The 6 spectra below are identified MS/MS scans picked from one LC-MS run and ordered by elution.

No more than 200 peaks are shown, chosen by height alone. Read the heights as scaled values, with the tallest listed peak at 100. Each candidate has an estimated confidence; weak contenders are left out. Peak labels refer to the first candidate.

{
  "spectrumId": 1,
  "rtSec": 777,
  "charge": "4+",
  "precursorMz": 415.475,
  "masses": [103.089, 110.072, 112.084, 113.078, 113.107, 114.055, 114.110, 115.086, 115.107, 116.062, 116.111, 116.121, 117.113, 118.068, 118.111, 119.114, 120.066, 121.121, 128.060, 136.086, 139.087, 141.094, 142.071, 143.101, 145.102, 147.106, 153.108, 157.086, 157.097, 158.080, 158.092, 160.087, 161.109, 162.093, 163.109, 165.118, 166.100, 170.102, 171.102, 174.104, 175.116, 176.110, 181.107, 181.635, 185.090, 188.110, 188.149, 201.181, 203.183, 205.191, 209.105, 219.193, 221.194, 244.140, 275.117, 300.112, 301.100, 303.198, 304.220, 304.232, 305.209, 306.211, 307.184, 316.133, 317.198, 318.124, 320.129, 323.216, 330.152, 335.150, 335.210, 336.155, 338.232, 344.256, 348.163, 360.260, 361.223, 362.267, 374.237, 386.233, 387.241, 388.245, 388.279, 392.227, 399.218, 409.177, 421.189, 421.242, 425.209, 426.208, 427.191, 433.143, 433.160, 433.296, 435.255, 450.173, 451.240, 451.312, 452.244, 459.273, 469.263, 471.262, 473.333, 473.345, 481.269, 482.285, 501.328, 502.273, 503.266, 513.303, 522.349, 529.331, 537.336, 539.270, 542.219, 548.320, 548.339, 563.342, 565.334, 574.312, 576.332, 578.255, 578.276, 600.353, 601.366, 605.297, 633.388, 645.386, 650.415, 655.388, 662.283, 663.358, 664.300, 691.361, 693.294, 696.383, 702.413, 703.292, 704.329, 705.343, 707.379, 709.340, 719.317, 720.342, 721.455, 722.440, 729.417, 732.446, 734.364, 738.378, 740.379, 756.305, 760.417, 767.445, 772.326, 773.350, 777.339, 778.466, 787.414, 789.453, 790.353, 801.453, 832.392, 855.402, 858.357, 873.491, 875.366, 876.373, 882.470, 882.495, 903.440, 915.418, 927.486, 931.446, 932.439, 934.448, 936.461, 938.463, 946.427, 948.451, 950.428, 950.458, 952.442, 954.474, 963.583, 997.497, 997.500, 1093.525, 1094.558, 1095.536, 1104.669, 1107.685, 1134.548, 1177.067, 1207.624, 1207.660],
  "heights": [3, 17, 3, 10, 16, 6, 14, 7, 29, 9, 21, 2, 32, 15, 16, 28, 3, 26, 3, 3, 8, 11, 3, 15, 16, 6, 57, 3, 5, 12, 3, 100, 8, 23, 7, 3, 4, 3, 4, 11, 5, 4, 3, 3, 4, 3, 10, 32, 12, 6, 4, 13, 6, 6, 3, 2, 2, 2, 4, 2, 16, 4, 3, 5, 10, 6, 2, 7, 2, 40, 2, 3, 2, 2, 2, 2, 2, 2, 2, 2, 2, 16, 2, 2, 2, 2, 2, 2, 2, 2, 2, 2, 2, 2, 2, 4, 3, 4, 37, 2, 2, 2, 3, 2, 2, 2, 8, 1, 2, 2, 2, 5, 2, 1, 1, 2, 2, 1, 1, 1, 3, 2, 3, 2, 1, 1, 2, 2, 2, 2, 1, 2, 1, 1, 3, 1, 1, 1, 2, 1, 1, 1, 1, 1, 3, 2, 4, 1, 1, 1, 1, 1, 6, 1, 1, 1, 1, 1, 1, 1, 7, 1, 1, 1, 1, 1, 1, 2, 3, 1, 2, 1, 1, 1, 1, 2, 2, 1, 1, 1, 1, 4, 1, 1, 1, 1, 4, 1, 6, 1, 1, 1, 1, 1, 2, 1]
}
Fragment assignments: [(175.116, "y1"), (335.150, "y2"), (450.173, "y3"), (882.470, "y4"), (997.500, "y5"), (1094.558, "y6"), (1207.624, "y7"), (452.244, "b1"), (565.334, "b2"), (158.092, "y1-NH3"), (318.124, "y2-NH3"), (433.143, "y3-NH3"), (539.270, "y6-NH3 2+"), (501.328, "b2-CH4SO"), (734.364, "b7-NH3 2+"), (537.336, "a2"), (305.209, "intact tag"), (113.107, "reporter"), (114.110, "reporter"), (115.107, "reporter"), (116.111, "reporter"), (116.121, "reporter"), (117.113, "reporter"), (118.111, "reporter"), (119.114, "reporter"), (121.121, "reporter"), (306.211, "intact tag isotope"), (336.155, "y2 isotope")]
Candidate sequences:
- (itraq8)-M(ox)LPDK(itraq8)DC(cam)R | 0.99
Formula: C55[13C]14H119N19[15N]2O21S2

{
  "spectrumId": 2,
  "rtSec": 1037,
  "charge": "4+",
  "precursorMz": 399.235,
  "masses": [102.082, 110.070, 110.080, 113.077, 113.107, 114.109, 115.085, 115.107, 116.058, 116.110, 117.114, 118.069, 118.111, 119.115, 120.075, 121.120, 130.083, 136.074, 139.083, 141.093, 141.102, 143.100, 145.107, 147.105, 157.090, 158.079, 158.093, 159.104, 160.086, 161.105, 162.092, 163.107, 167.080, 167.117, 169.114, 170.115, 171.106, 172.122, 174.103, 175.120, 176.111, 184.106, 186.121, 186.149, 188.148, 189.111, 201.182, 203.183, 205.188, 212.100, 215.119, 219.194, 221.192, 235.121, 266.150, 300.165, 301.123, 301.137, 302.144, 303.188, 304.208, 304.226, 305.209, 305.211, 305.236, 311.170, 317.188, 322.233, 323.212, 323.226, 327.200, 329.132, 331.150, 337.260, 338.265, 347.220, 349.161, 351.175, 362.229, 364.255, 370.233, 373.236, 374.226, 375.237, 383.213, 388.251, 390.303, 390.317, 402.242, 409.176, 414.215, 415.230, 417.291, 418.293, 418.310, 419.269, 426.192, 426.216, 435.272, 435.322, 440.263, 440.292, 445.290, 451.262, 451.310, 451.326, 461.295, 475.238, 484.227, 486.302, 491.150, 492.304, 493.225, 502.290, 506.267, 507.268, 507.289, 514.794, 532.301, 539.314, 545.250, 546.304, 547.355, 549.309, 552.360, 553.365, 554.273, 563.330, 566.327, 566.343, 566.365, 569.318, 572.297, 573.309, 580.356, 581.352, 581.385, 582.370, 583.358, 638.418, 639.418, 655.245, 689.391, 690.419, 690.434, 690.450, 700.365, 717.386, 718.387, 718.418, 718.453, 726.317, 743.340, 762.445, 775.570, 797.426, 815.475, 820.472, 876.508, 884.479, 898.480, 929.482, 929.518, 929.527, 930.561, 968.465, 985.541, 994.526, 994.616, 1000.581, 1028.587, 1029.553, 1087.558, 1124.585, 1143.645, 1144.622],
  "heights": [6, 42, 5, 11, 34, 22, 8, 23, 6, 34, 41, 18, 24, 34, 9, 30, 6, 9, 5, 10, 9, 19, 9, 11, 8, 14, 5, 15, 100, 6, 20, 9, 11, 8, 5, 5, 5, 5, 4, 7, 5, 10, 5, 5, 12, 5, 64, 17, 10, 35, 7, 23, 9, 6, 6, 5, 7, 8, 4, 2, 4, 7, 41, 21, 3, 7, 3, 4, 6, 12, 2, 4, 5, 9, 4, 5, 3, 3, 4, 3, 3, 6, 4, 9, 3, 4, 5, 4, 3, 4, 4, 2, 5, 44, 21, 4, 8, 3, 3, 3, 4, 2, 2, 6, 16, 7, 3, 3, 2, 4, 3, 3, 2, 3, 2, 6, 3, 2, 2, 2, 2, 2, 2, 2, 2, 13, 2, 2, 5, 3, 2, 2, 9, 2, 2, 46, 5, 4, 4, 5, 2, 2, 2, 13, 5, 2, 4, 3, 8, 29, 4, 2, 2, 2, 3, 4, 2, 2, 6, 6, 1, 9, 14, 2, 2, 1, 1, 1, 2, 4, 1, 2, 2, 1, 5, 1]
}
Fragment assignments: [(451.310, "y1"), (566.343, "y2"), (876.508, "y5"), (507.289, "y6 2+"), (418.293, "b1"), (581.352, "b2"), (718.418, "b3"), (815.475, "b4"), (929.518, "b5"), (1028.587, "b6"), (514.794, "b6 2+"), (572.297, "b7 2+"), (549.309, "y2-NH3"), (390.303, "a1"), (553.365, "a2"), (690.419, "a3"), (1000.581, "a6"), (311.170, "PNV internal"), (349.161, "HPN internal"), (110.070, "Imm-H"), (136.074, "Imm-Y"), (305.211, "intact tag"), (113.107, "reporter"), (114.109, "reporter"), (115.107, "reporter"), (116.110, "reporter"), (117.114, "reporter"), (118.111, "reporter"), (119.115, "reporter"), (121.120, "reporter")]
Candidate sequences:
- (itraq8)-IYHPNVDK(itraq8) | 0.99
Formula: C59[13C]14H116N18[15N]2O19

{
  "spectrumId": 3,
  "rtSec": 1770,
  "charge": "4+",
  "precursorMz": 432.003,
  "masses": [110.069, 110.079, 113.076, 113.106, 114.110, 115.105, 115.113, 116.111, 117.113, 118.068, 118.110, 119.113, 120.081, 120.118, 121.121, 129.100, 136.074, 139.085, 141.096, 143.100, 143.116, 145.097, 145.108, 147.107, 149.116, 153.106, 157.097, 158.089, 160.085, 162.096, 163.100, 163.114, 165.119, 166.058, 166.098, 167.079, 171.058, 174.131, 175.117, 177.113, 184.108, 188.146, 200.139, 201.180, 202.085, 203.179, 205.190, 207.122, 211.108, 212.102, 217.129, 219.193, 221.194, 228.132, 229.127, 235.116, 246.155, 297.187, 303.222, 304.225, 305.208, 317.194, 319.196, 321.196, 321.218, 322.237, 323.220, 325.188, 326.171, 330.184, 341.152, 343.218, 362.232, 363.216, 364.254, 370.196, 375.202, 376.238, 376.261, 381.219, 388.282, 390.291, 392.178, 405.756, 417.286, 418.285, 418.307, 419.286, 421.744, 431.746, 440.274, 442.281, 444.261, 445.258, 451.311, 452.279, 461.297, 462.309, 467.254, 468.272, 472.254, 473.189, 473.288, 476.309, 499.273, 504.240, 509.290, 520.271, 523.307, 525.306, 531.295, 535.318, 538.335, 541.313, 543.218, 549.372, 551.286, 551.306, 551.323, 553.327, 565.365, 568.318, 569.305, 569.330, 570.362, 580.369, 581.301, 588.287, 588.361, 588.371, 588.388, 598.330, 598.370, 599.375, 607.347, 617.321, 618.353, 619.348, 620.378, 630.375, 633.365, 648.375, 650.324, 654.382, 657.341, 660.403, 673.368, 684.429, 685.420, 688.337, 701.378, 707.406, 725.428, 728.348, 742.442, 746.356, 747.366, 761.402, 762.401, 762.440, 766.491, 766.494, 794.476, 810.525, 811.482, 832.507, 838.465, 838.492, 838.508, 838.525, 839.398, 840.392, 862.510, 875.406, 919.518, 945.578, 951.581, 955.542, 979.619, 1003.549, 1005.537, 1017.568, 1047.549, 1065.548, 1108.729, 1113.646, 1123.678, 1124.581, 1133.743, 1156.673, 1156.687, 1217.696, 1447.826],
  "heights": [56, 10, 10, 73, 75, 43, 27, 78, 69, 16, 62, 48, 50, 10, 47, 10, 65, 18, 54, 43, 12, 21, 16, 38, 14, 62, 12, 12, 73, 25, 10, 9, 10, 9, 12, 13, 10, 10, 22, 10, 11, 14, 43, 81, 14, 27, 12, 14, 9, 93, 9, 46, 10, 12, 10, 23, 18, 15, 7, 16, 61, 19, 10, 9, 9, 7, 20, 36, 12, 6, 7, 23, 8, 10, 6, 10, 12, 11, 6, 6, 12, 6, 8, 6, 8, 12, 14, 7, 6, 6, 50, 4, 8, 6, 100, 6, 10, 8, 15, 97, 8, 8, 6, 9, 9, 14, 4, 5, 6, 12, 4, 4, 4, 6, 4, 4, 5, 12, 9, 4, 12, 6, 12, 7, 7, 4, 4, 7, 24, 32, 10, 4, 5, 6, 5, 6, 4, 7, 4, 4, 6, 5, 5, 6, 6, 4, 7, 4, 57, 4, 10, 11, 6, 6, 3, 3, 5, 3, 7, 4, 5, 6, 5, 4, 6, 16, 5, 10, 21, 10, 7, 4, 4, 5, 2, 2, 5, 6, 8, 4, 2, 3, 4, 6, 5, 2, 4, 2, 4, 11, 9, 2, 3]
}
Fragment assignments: [(451.311, "y1"), (588.371, "y2"), (685.420, "y3"), (343.218, "y3 2+"), (832.507, "y4"), (945.578, "y5"), (473.288, "y5 2+"), (1156.673, "y7"), (468.272, "b1"), (569.330, "b2"), (570.362, "y2-H2O"), (551.306, "b2-H2O"), (762.401, "b4-H2O"), (440.274, "a1"), (375.202, "NIF internal"), (472.254, "PNIF internal"), (569.305, "PNIFP internal"), (110.069, "Imm-H"), (136.074, "Imm-Y"), (305.208, "intact tag"), (113.106, "reporter"), (114.110, "reporter"), (115.105, "reporter"), (115.113, "reporter"), (116.111, "reporter"), (117.113, "reporter"), (118.110, "reporter"), (119.113, "reporter"), (120.118, "reporter"), (121.121, "reporter")]
Candidate sequences:
- (itraq8)-YTPNIFPHK(itraq8) | 0.99
Formula: C68[13C]14H125N19[15N]2O19

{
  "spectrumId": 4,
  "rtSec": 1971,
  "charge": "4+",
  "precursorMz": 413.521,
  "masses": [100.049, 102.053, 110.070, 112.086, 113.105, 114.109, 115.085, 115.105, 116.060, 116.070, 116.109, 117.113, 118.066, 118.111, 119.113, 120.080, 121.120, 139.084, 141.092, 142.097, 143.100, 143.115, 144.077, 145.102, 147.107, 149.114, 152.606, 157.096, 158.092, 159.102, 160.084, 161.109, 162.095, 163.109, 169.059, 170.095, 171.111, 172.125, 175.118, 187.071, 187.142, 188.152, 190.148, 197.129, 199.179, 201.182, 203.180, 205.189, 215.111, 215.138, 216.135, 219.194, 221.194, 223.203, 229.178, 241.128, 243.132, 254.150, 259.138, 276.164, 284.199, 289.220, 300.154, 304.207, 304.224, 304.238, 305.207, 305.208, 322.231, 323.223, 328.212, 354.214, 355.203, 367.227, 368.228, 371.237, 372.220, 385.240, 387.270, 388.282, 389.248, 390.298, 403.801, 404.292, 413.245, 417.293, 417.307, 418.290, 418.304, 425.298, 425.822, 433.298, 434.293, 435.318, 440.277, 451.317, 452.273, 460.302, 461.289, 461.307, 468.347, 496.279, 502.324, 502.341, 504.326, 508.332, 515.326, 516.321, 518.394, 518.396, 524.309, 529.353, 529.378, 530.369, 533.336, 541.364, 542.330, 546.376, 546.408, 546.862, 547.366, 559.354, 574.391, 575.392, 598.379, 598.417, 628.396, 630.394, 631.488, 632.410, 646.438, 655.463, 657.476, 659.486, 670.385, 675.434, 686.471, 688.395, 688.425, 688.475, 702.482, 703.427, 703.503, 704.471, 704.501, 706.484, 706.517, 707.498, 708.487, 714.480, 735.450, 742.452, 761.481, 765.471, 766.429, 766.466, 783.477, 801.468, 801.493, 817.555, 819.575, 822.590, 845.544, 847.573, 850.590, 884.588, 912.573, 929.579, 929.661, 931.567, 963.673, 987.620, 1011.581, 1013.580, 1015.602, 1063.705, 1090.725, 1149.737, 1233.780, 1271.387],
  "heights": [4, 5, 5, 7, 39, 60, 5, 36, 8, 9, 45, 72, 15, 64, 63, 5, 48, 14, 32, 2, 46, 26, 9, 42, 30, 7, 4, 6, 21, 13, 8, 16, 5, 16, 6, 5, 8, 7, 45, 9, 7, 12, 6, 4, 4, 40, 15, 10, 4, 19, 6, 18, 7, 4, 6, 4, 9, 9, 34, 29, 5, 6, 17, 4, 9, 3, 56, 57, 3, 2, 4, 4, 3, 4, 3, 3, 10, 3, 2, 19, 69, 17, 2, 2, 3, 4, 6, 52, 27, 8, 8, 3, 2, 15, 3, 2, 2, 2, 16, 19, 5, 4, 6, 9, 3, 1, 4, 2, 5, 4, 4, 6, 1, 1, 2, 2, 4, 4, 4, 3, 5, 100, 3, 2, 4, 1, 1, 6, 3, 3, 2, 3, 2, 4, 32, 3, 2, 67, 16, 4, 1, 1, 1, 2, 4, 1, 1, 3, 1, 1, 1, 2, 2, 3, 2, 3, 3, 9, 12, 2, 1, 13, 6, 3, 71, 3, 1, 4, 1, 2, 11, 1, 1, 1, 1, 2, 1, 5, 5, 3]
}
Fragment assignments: [(175.118, "y1"), (276.164, "y2"), (389.248, "y3"), (502.341, "y4"), (559.354, "y5"), (688.395, "y6"), (801.493, "y7"), (1233.780, "y8"), (418.290, "b1"), (850.590, "b2"), (963.673, "b3"), (546.862, "b4 2+"), (1149.737, "b5"), (158.092, "y1-NH3"), (259.138, "y2-NH3"), (371.237, "y3-H2O"), (372.220, "y3-NH3"), (542.330, "y5-NH3"), (670.385, "y6-H2O"), (783.477, "y7-H2O"), (417.293, "b2-NH3 2+"), (390.298, "a1"), (822.590, "a2"), (169.059, "EG-H2O internal"), (171.111, "GI internal"), (187.071, "EG internal"), (187.142, "IT-CO internal"), (197.129, "IT-H2O internal"), (215.138, "IT internal"), (243.132, "LE internal"), (300.154, "LEG internal"), (385.240, "GIIT internal"), (675.434, "K(itraq8)LE internal"), (102.053, "Imm-E"), (112.086, "Imm-R-NH3"), (305.208, "intact tag"), (113.105, "reporter"), (114.109, "reporter"), (115.105, "reporter"), (116.109, "reporter"), (117.113, "reporter"), (118.111, "reporter"), (119.113, "reporter"), (121.120, "reporter")]
Candidate sequences:
- (itraq8)-IK(itraq8)LEGIITR | 0.99
Formula: C61[13C]14H135N19[15N]2O19

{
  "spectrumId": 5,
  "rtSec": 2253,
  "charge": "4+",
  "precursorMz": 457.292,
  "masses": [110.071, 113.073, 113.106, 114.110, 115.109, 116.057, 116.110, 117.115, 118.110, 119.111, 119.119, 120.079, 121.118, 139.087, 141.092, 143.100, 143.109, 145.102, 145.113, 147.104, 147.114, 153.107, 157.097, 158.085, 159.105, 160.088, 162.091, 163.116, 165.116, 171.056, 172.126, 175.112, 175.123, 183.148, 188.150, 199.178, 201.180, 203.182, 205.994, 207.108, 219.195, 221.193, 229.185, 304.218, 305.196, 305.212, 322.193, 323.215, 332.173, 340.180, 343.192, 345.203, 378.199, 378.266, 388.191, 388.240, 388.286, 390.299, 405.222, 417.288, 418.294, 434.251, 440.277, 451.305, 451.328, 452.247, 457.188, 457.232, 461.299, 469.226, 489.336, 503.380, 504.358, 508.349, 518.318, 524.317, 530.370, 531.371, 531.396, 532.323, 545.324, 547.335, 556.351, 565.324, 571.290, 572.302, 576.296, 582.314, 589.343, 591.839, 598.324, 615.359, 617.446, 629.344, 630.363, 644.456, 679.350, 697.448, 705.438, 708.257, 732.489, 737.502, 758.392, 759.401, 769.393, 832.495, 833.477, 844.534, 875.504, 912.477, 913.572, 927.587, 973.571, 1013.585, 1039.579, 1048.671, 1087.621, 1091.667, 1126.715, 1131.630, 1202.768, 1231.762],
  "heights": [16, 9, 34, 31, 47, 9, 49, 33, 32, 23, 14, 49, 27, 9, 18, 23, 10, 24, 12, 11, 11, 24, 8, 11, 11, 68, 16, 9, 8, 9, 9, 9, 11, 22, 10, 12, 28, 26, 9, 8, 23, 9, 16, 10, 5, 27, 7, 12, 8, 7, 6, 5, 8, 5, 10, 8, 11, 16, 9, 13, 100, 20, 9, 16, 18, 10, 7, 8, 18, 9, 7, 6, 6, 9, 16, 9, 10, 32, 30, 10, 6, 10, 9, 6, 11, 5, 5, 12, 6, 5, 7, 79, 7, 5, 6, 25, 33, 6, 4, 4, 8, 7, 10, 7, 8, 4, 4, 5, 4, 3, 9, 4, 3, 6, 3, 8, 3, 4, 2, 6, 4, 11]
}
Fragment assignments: [(322.193, "y2"), (469.226, "y3"), (582.314, "y4"), (679.350, "y5"), (340.180, "y5 2+"), (591.839, "y7 2+"), (418.294, "b1"), (531.371, "b2"), (644.456, "b3"), (405.222, "y3-CH4SO"), (615.359, "y5-CH4SO"), (390.299, "a1"), (503.380, "a2"), (913.572, "parent 2+"), (305.212, "intact tag"), (113.106, "reporter"), (114.110, "reporter"), (115.109, "reporter"), (116.110, "reporter"), (117.115, "reporter"), (118.110, "reporter"), (119.111, "reporter"), (119.119, "reporter"), (121.118, "reporter")]
Candidate sequences:
- (itraq8)-ILIAK(itraq8)PIM(ox)FR | 0.99
Formula: C72[13C]14H148N20[15N]2O18S

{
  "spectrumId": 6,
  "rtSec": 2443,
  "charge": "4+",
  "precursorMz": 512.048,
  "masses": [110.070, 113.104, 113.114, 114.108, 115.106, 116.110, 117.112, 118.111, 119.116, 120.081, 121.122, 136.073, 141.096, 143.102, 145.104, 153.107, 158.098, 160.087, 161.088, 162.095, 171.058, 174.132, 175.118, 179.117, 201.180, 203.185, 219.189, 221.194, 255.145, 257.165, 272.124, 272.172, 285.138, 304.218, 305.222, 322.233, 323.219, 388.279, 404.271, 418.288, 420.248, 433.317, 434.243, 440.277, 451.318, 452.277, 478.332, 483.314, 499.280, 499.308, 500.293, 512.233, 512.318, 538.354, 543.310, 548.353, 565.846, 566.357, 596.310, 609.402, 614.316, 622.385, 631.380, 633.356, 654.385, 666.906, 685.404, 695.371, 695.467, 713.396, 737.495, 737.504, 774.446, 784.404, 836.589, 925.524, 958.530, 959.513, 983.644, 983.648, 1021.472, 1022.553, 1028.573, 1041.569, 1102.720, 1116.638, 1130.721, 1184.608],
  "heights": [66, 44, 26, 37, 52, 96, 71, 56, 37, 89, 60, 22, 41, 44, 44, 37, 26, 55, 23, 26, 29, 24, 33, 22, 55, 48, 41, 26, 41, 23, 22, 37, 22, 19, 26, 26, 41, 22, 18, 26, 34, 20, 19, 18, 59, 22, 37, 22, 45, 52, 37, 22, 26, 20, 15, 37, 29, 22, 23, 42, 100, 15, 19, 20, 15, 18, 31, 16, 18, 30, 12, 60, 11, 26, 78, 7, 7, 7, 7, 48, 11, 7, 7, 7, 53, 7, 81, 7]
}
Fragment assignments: [(175.118, "y1"), (272.172, "y2"), (499.308, "y5"), (614.316, "y6"), (713.396, "y7"), (737.504, "b1"), (836.589, "b2"), (983.648, "b3"), (1130.721, "b4"), (631.380, "b5 2+"), (666.906, "b6 2+"), (255.145, "y2-NH3"), (596.310, "y6-H2O"), (695.371, "y7-H2O"), (483.314, "b3-H2O 2+"), (622.385, "b5-H2O 2+"), (1102.720, "a4"), (272.124, "VDG internal"), (113.104, "reporter"), (113.114, "reporter"), (114.108, "reporter"), (115.106, "reporter"), (116.110, "reporter"), (117.112, "reporter"), (118.111, "reporter"), (119.116, "reporter"), (121.122, "reporter")]
Candidate sequences:
- (itraq8)-K(itraq8)VFFMAVDGVAPR | 0.99
Formula: C81[13C]14H153N23[15N]2O22S

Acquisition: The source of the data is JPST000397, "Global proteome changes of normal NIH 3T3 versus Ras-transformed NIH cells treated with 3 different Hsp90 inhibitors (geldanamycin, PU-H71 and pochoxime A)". The sample was prepared from Mus musculus. An isogenic pair of normal and Ras-transformed NIH-3T3 mouse fibroblasts was used to test how three chemically different Hsp90 inhibitors (geldanamycin, PU-H71, pochoxime A) change the proteome, and whether transformed cells are more sensitive. Cells were treated at IC25 doses or with DMSO for 24 h, and the eight conditions were multiplexed with iTRAQ 8-plex in three biological experiments, each fractionated before LC-MS/MS. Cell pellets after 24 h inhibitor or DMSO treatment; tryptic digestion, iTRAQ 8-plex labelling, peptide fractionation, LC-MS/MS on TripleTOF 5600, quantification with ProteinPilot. Conditions of this sample: material: cultured fibroblast cells; time: 24 h treatment; medium: DMEM with 10% fetal bovine serum; mixed in run: normal NIH-3T3 and Ras-transformed NIH-3T3 cells treated with vehicle (DMSO), geldanamycin, PU-H71 or pochoxime A. Peptides were generated by digestion with trypsin. The instrument used was TripleTOF 5600.